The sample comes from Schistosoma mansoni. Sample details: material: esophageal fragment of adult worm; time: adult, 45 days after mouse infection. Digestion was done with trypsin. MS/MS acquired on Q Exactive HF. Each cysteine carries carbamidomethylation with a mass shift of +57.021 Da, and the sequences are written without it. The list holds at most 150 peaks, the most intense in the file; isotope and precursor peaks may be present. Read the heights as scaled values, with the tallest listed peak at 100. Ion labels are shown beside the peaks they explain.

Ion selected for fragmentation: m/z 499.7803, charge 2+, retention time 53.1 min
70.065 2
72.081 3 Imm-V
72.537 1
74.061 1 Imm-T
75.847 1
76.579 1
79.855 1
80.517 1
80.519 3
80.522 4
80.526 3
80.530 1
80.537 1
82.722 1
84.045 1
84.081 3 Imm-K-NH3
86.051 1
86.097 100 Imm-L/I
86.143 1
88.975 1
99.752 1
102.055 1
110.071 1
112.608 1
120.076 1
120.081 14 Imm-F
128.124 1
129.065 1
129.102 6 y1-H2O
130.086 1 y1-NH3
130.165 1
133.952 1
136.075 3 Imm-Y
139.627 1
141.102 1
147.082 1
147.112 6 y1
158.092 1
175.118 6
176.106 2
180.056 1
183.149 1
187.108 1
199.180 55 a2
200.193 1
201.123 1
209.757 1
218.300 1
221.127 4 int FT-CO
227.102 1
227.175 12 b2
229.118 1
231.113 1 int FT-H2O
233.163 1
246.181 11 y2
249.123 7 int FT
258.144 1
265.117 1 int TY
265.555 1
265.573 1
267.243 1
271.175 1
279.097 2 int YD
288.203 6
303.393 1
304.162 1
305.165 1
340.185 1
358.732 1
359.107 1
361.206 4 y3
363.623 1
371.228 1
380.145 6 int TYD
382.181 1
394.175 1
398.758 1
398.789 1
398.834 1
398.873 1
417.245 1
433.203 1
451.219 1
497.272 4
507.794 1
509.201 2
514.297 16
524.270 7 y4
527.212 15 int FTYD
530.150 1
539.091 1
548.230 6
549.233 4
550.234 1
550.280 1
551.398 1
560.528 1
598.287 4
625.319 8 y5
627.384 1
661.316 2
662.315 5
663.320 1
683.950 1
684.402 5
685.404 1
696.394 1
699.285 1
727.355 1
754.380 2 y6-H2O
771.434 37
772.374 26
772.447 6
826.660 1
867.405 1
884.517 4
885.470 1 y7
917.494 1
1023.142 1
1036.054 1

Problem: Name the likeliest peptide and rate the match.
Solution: {"LIFTYDVK": "99%"}
Likely co-fragmented peptide: ILSGIPELR, charge 2, m/z 499.30; its peaks: 175.118 y1, 288.203 y2, 371.228 b4, 417.245 y3, 514.297 y4, 627.384 y5, 684.402 y6, 771.434 y7, 884.517 y8